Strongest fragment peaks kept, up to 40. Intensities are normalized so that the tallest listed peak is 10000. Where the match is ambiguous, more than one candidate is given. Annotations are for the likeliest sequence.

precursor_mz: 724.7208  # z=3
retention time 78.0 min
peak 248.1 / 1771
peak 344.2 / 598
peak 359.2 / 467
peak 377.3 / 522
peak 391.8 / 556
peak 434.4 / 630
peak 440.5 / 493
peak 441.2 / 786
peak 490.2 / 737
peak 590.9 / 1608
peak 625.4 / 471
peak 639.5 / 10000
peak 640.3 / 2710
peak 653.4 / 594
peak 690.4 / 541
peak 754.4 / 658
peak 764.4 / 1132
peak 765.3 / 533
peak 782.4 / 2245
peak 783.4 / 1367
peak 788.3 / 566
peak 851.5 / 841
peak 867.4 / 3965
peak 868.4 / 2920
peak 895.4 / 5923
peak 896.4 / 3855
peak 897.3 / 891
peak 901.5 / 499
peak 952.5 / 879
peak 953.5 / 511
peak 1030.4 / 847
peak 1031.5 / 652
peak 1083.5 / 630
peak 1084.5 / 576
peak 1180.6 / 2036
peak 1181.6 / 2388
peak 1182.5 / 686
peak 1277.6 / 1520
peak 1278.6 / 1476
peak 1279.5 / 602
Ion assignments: 248.1 (y2), 377.3 (y3), 490.2 (y4), 690.4 (y6), 952.5 (y8), 1083.5 (y9), 1180.6 (y10), 590.9 (y10++), 1277.6 (y11), 639.5 (y11++), 1030.4 (y19++), 782.4 (b8), 391.8 (b8++), 895.4 (b9), 359.2 (y3-H2O), 764.4 (b8-H2O), 653.4 (a7), 754.4 (a8), 867.4 (a9), 783.4 (b8 M+1), 896.4 (b9 M+1), 953.5 (y8 M+1), 1278.6 (y11 M+1)
Possible peptides:
#1 IEGRPGATLPPMDFSILETK | 99%
Formula: C97H158N24O30S | Monoisotopic mass: 2171.1296 Da | Cleavages seen: 10 of 19 | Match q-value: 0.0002 | Source protein: Pyruvate carboxylase (LOC108715122, A0A1L8GCZ4) | Order not shown by the fragments: E2-T8, D13-F14, S15-I16, T19-K20

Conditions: The material is from Xenopus laevis. Experimental condition: material: egg extract; extract: biotinylated H3.3 N-terminal tail peptide pull-down, streptavidin beads. Protein cleavage by trypsin. MS instrument: Orbitrap Fusion | fragmentation: HCD. Expect fragment mass errors of up to 0.5 m/z.